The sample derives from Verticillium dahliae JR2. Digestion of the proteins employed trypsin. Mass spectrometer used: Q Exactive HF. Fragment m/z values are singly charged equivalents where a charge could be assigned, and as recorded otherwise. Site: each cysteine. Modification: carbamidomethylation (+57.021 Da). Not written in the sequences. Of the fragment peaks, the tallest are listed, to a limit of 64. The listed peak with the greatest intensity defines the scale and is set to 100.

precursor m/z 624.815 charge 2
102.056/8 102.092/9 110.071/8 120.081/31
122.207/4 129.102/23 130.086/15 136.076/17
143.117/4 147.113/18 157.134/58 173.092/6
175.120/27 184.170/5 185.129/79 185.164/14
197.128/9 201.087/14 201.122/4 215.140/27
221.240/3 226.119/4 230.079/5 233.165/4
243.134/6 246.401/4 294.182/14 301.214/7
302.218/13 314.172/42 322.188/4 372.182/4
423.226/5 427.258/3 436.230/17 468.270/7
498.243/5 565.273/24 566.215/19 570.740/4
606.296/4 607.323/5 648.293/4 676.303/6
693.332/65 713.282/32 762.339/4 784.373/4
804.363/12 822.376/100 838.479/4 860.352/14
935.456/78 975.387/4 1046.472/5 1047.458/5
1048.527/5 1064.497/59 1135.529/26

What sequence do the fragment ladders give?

Precursor (2+) at m/z 624.815: neutral mass 1247.615 Da.

y ladder (C-terminus first), start = water + proton (19.018):
y1 175.120: +156.102 = R
y2 322.188: +147.068 = F
y3 436.230: +114.042 = N
y4 565.273: +129.043 = E
y5 693.332: +128.059 = Q
y6 822.376: +129.044 = E
y7 935.456: +113.080 = L/I
y8 1064.497: +129.041 = E
y9 1135.529: +71.032 = A
Mass difference, last y ion to MH+: 113.09 = L/I

Here is the b series, read from the N-terminus and starting from a proton (1.007):
b2 185.129: +184.122 = a gap consistent with A + L/I
b3 314.172: +129.043 = E
b4 427.258: +113.086 = L/I

The peptide in the match is LAELEQENFR, at 1247.615 Da by calculation. Caveat: nothing in these steps tells L from I.

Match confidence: 0.99
Fragment matches: 175.120 = y1, 322.188 = y2, 436.230 = y3, 565.273 = y4, 693.332 = y5, 822.376 = y6, 935.456 = y7, 1064.497 = y8, 1135.529 = y9, 185.129 = b2, 314.172 = b3, 427.258 = b4, 676.303 = y5-NH3, 804.363 = y6-H2O, 157.134 = a2, 173.092 = int AE-CO, 201.087 = int AE, 215.140 = int EL-CO, 243.134 = int EL, 102.056 = imm E, 120.081 = imm F